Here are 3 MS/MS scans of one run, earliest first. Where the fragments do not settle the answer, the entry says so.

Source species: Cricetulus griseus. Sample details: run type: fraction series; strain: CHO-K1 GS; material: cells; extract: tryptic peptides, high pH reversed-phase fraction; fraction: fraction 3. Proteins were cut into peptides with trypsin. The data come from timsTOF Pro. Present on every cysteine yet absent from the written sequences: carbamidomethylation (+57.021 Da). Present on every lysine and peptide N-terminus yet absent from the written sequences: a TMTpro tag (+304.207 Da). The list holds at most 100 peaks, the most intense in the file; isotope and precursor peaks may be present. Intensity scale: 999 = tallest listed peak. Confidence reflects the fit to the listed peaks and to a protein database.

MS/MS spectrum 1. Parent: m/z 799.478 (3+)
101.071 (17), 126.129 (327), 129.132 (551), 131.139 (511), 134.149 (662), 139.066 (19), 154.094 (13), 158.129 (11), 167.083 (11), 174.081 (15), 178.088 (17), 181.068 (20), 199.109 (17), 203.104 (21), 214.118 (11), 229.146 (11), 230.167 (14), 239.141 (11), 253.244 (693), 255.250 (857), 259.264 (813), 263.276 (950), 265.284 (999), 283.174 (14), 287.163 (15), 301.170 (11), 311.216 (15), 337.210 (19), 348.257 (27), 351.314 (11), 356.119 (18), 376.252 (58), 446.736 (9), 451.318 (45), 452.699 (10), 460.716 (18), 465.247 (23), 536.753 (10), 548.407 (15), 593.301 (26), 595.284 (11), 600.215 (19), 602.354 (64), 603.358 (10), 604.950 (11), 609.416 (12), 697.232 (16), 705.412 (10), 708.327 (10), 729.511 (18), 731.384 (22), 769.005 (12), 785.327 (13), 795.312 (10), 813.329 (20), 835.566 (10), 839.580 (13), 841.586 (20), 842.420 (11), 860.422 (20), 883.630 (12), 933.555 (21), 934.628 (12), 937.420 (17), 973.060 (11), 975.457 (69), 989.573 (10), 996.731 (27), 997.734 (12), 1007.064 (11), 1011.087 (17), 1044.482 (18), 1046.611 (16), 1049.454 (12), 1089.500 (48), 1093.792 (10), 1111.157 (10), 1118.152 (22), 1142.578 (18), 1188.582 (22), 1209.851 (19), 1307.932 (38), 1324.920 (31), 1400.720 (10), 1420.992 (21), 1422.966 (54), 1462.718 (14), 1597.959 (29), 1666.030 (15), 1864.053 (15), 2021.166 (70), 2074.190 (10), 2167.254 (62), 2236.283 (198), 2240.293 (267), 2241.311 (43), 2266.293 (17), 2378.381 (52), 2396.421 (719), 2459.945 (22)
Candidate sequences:
1. APEEEDNVLVLKK	very likely, 90%
Monoisotopic mass: 2395.4144 Da
Marked peaks: reporter ion (126.129), reporter ion (129.132), reporter ion (131.139), reporter ion (134.149), a1 (348.257), b1 (376.252), y1 (451.318), b3 (602.354), b3 13C (603.358), b4 (731.384), y8^2 (769.005), b5-H2O (842.420), b5 (860.422), y2 (883.630), b6 (975.457), y12^2 (1011.087), b7 (1089.500), b8 (1188.582), y6 (1307.932), b10 (1400.720), y9 (1666.030), y12 (2021.166), precursor (2396.421)

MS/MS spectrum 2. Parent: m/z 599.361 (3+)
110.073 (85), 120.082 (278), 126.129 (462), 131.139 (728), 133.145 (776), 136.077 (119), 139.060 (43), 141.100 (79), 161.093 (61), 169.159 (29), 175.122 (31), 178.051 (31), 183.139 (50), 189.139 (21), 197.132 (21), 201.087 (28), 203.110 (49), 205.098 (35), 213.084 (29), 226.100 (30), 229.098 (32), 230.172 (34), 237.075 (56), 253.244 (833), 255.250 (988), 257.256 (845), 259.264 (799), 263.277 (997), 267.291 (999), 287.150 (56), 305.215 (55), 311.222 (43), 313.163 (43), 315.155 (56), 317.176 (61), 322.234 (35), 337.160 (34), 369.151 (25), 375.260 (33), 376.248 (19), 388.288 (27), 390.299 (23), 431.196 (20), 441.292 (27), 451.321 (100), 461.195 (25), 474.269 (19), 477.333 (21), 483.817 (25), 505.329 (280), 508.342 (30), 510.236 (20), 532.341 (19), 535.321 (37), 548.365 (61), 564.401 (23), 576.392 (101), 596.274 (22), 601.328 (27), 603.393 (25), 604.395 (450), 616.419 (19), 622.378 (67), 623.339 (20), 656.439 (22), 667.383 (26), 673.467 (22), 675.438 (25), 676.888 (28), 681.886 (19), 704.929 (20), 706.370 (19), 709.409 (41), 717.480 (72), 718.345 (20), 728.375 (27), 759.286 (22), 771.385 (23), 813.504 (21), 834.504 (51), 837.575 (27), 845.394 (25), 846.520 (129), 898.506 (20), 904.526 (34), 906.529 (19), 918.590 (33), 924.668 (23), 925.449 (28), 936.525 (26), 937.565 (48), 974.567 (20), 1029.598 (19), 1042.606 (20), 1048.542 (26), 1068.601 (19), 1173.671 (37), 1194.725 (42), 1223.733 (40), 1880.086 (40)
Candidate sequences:
1. SIVIEQLSNGK	very likely, 90%
Monoisotopic mass: 1795.0700 Da
Marked peaks: reporter ion (126.129), reporter ion (131.139), reporter ion (133.145), cleaved tag (305.215), y1 (451.321), a2 (477.333), b2 (505.329), y2 (508.342), a3 (576.392), b3 (604.395), y3 (622.378), y4 (709.409), b4 (717.480), b5 (846.520), b6 (974.567)

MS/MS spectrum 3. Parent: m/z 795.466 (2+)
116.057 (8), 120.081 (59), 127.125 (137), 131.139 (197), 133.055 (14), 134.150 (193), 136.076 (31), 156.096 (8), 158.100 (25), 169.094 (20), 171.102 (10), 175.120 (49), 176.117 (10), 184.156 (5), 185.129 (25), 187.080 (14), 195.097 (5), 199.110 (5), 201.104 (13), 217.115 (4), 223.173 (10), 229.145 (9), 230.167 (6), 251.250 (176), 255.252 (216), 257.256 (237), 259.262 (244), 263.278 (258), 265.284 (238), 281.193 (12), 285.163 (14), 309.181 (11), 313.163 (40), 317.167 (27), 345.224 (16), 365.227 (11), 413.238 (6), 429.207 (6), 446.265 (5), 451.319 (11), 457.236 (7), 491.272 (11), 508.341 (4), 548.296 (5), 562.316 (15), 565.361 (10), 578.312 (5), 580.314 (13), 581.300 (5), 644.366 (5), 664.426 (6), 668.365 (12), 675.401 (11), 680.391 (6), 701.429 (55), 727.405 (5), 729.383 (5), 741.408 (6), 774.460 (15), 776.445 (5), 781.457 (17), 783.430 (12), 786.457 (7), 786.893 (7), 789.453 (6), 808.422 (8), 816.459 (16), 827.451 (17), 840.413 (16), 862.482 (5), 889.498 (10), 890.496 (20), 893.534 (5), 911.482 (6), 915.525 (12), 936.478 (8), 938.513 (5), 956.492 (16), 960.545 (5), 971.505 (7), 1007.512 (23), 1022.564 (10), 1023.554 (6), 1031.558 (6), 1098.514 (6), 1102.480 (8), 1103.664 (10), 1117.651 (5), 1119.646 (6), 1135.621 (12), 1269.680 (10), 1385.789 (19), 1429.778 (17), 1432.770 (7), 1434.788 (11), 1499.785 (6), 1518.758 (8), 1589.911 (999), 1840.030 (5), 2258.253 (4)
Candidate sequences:
1. GEAIVDAALSALR	likely, 80%
Marked peaks: reporter ion (127.125), reporter ion (131.139), reporter ion (134.150), y1 (175.120), b2 (491.272), b3 (562.316), b4 (675.401), y7 (701.429), b5 (774.460), precursor-H2O^2 (786.457), y8 (816.459), b6 (889.498), y9 (915.525), b7 (960.545), b8 (1031.558), precursor (1589.911)